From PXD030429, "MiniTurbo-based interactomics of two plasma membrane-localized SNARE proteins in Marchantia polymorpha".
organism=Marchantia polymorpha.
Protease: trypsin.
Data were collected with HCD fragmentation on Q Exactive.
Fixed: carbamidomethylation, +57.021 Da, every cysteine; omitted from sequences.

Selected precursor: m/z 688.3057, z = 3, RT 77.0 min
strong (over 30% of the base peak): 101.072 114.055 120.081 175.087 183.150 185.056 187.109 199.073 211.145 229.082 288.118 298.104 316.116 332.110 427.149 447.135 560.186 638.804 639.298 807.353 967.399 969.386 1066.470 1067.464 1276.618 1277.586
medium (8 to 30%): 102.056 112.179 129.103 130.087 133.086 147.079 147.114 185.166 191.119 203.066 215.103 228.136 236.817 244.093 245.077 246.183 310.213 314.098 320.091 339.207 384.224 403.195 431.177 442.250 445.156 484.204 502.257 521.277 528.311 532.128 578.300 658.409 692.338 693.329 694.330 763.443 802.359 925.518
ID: [Acetyl]-ADSEDVQPLVCDNGSGMVK
Confidence: 99%
Chemical formula: C83H135N23O34S2; Theoretical neutral mass: 2061.8983 Da; Precursor error: -1.5 ppm; Share of listed intensity explained: 66%; Protein's organism: Marchantia polymorpha; Residues the ladder does not order: V6-Q7, P8-L9, C11-D12, S15-M17
Labelled peaks:
immonium Q	101.07
immonium E	102.06
b1	114.06
y1-H2O	129.10
y1-NH3	130.09
y1	147.11
internal PL-CO	183.15
internal DS-H2O	185.06
internal DV-CO	187.11
internal DS	203.07
internal PL	211.15
internal DV	215.10
internal VQ	228.14
b2	229.08
internal ED	245.08
y2	246.18
a3	288.12
b3-H2O	298.10
internal PLV	310.21
internal DSE-H2O	314.10
b3	316.12
internal DSE	332.11
internal QPL	339.21
b4-H2O	427.15
internal SEDV	431.18
b4	445.16
internal DSED	447.14
y9^2	484.20
y5	521.28
b5	560.19
y6	578.30
y12^2	638.80
y7	692.34
y13-NH3^2	694.33
y9	967.40
y10	1066.47
y12	1276.62